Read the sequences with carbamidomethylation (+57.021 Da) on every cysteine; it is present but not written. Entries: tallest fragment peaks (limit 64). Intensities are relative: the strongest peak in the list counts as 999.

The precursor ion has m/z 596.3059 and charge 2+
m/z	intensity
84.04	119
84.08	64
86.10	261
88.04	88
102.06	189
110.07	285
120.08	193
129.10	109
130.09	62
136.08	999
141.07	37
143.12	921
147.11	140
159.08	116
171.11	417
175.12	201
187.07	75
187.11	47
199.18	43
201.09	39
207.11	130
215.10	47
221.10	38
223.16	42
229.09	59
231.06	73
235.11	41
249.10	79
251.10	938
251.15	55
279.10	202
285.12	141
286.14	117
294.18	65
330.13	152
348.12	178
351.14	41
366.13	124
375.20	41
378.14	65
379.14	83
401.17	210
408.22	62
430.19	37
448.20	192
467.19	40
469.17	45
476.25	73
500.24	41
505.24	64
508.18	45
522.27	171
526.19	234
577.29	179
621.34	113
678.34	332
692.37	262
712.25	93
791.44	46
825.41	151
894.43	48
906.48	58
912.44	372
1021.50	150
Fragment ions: 147.11 is y1, 294.18 is y2, 408.22 is y3, 522.27 is y4, 621.34 is y5, 692.37 is y6, 791.44 is y7, 906.48 is y8, 1021.50 is y9, 171.11 is b2, 286.14 is b3, 401.17 is b4, 500.24 is b5, 129.10 is y1-18, 130.09 is y1-17, 505.24 is y4-17, 143.12 is a2, 330.13 is internal VDD, 84.08 is Imm-K-17, 88.04 is Imm-D, 120.08 is Imm-F
Candidates: {"AVDDVAVNNFK": "almost certain"}
Mods: none | Theoretical neutral mass: 1190.5932 Da | Intensity explained: 35% | Cleavages seen: 9 of 10 | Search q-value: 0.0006 | Precursor neutral mass: 1190.597 Da | Peptide ends: one end was not made by the enzyme | Order taken from the database: A1-V2

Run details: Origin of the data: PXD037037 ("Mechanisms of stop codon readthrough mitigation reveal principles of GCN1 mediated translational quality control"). Organisms in this study: Caenorhabditis elegans and Homo sapiens. The peptides result from digestion with trypsin. Mass spectrometer Q Exactive HF, fragmentation HCD.